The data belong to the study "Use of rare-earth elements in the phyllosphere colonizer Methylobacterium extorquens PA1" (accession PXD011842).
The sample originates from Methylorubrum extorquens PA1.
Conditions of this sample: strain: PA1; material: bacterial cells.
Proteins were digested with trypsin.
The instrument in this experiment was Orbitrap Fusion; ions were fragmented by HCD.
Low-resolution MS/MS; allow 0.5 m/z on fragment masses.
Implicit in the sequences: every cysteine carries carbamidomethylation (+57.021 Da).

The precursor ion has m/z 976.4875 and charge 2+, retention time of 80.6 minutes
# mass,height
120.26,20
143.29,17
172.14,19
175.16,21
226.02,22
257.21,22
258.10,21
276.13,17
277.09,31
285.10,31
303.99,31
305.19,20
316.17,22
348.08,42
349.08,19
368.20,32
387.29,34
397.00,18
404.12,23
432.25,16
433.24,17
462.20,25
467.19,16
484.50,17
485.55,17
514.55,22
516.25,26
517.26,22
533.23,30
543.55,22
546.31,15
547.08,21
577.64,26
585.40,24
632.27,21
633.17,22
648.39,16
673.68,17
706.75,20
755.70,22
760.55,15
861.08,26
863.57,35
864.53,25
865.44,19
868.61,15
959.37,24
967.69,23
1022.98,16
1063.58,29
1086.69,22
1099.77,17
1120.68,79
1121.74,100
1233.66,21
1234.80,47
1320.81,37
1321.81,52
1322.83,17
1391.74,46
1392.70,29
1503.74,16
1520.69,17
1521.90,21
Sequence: VGGAFEASLGSLDTTLEER
ID confidence: firm, 99%
Mods: none
Chemical formula: C83H134N22O32
Monoisotopic mass: 1950.9535 Da
Precursor mass error: +3.6 ppm
Share of listed intensity explained: 35%
Bonds covered: 12 of 18
Protein match: Apolipoprotein A1/A4/E (TK0001_0848, A0A2N9AJV8)
Protein positions: 1592-1610
Annotated peaks:
175.16 y1
303.99 y2
433.24 y3
546.31 y4
863.57 y7
1063.58 y9
1120.68 y10
1233.66 y11
1320.81 y12
1391.74 y13
1520.69 y14
285.10 b4
432.25 b5
632.27 b7
1503.74 y14-NH3
257.21 a4
533.23 a6
967.69 prec-H2O++
120.26 F immonium
864.53 y7 iso1
1392.70 y13 iso1